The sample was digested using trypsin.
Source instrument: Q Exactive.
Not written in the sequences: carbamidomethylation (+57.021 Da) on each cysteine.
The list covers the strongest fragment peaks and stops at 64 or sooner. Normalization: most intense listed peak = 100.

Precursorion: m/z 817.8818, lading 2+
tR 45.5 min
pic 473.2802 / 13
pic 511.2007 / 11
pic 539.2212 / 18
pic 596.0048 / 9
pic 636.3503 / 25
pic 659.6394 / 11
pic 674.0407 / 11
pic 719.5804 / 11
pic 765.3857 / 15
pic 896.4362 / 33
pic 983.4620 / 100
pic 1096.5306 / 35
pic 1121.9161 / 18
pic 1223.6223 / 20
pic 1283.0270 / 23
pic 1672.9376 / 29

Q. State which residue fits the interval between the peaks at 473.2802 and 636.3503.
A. Spacing 163.0701 -> tyrosine (Y), residue mass 163.0633.

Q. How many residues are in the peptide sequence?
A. Residue count: 13.

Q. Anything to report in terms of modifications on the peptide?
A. Yes. On the peptide: cyclisation to pyroglutamate on the N-terminus.

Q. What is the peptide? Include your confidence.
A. (pyro)-QTYYLSMEYLQGR
Estimated confidence: almost certain, 99%
Not ruled out: none close

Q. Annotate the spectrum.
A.
mz,ion
473.2802,y4
539.2212,b4
636.3503,y5
765.3857,y6
896.4362,y7
983.4620,y8
1096.5306,y9